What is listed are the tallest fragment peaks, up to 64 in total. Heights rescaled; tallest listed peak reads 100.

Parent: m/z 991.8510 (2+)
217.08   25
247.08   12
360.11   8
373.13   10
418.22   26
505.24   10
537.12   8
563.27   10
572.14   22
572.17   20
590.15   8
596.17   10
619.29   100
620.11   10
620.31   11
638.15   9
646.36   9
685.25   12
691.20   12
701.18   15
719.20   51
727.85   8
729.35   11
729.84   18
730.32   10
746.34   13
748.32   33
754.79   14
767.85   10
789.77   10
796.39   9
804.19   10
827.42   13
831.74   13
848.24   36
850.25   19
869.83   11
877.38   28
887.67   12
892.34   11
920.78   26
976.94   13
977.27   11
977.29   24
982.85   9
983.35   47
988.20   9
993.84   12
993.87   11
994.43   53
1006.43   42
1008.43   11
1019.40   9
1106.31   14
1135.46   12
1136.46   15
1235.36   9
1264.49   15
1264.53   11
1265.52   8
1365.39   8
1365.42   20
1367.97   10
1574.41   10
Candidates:
- DEDDDEEEEEEGGSWGR (prob. 99%)
Mods: none; Formula: C77H107N21O41; Monoisotopic mass: 1981.6933 Da; Precursor mass error: -3.0 ppm; Explained intensity: 54%; Cleavages seen: 11 of 16; Precursor neutral mass: 1981.687 Da
What each peak is:
| m/z | ion |
|---|---|
| 418.22 | y3 |
| 619.29 | y6 |
| 748.32 | y7 |
| 877.38 | y8 |
| 1006.43 | y9 |
| 1135.46 | y10 |
| 1264.49 | y11 |
| 754.79 | y13++ |
| 869.83 | y15++ |
| 360.11 | b3 |
| 590.15 | b5 |
| 719.20 | b6 |
| 848.24 | b7 |
| 977.29 | b8 |
| 1106.31 | b9 |
| 1235.36 | b10 |
| 730.32 | y7-H2O |
| 572.14 | b5-H2O |
| 701.18 | b6-H2O |
| 217.08 | a2 |
| 691.20 | a6 |
| 982.85 | p-H2O++ |
| 983.35 | p-NH3++ |
| 373.13 | int(EEGG) |
| 1136.46 | y10 13C |

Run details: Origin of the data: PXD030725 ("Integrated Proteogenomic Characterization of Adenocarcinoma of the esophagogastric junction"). organism=Homo sapiens. Sample conditions: material: esophagogastric junction tissue. The digestion used trypsin. Instrument: autoflex.